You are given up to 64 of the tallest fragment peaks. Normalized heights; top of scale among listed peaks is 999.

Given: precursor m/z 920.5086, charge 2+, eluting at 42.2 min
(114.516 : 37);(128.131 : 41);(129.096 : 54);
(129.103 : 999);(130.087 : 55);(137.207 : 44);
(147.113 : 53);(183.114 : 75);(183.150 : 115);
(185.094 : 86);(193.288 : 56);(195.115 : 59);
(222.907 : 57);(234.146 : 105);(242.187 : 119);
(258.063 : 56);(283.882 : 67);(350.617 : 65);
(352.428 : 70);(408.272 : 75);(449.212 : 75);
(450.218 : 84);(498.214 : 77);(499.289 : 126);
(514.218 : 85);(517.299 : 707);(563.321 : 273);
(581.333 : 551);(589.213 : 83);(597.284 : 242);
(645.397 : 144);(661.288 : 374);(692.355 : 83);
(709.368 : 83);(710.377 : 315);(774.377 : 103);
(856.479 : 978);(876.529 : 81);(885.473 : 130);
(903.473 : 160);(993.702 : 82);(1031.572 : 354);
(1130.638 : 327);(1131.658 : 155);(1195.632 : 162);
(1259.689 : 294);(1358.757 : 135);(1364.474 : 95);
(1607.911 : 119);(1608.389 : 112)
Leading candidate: [Gln->pyro-Glu]-QEIKVEVKEEKPSVSK
ID confidence: near certain
Mods: cyclisation to pyroglutamate on the N-terminus
Formula: C81H138N20O28
Calculated monoisotopic mass: 1838.9989 Da
Explained intensity: 69%
Backbone bonds with an ion: 9 of 15
Taxon: Homo sapiens
Precursor neutral mass: 1839.003 Da
Order taken from the database: Q1-K4, P12-V14
Ions assigned: y1-H2O 129.10 | y1-NH3 130.09 | y1 147.11 | internal PS 185.09 | y2 234.15 | internal IK 242.19 | y5-H2O 499.29 | y5 517.30 | b5-H2O 563.32 | b5 581.33 | y6 645.40 | b6-H2O 692.36 | b6 710.38 | y15-NH3^2 856.48 | y8-H2O 885.47 | y8 903.47 | y9 1031.57 | y10 1130.64 | b10 1195.63 | y11 1259.69 | y12 1358.76

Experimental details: The sample was prepared from Homo sapiens. The protein sample was treated with trypsin for digestion. Ions fragmented via HCD.